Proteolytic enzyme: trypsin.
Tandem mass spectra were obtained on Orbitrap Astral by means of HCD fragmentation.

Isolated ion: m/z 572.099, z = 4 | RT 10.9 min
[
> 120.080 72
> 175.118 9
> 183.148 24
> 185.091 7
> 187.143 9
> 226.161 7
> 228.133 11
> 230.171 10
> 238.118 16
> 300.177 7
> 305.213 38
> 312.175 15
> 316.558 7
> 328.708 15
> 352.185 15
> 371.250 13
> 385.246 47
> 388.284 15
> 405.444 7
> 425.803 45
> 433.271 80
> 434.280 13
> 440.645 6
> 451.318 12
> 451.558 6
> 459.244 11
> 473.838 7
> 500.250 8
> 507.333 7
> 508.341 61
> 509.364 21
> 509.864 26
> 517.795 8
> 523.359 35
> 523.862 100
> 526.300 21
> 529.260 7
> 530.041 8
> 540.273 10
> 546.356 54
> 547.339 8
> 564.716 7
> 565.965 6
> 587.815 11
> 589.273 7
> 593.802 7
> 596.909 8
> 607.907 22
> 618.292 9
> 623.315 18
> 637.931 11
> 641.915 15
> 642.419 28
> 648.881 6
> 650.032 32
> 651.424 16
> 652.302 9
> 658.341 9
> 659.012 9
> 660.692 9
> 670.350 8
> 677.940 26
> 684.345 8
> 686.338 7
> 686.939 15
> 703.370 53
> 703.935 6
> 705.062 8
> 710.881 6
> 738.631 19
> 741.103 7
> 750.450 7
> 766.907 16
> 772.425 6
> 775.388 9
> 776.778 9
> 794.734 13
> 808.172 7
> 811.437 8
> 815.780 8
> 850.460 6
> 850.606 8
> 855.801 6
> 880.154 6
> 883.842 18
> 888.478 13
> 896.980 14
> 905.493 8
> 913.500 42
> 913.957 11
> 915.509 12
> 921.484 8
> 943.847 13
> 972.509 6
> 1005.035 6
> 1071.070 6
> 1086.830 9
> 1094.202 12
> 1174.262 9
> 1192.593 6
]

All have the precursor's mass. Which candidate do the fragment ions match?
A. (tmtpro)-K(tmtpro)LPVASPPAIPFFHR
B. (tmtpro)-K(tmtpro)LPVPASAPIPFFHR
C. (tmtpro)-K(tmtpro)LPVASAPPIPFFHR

Option B.

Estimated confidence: 99%
Assignments: 120.08 (immonium F); 175.12 (y1); 305.21 (tag ion); 312.18 (y2); 352.19 (y5++); 425.80 (b2++); 459.24 (y3); 523.86 (b4++); 607.91 (b6++); 642.42 (b7-H2O++); 651.42 (b7++); 677.94 (b8-H2O++); 686.34 (y5-NH3); 686.94 (b8++); 703.37 (y5); 850.61 (b2); 913.50 (y7)